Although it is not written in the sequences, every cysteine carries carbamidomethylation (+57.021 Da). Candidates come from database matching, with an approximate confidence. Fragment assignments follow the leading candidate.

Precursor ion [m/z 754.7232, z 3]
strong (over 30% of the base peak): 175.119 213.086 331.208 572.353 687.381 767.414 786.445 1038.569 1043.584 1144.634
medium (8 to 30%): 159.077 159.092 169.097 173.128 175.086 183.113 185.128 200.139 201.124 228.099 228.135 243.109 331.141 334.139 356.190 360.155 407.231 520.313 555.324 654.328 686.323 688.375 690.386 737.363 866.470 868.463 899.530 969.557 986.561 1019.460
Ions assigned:
175.119 → y1
331.208 → y3
572.353 → y5
687.381 → y6
786.445 → y7
899.530 → y8
986.561 → y9
1043.584 → y10
1144.634 → y11
228.135 → b2
356.190 → b3
686.323 → b5
1019.460 → b8
555.324 → y5-NH3
200.139 → a2
159.077 → internal-TG
173.128 → internal-VT-CO
183.113 → internal-VT-H2O
201.124 → internal-VT
243.109 → internal-NQ
331.141 → internal-QW[+15.9949]
334.139 → internal-FAD
159.092 → imm(W)
Assignment: LNQW[+15.9949]QFADVTGSLVDQLGVR (confidence 70%)

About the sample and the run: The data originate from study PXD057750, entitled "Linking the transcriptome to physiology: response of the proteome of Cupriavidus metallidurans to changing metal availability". Derived from Cupriavidus metallidurans CH34. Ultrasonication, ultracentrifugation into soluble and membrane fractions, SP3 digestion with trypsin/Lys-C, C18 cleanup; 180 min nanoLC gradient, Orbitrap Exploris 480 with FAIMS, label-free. Sample conditions: medium: Tris-buffered mineral salt medium with sodium gluconate. The enzyme used for digestion was trypsin. The spectra come from Orbitrap Exploris 480, and fragmentation was by HCD.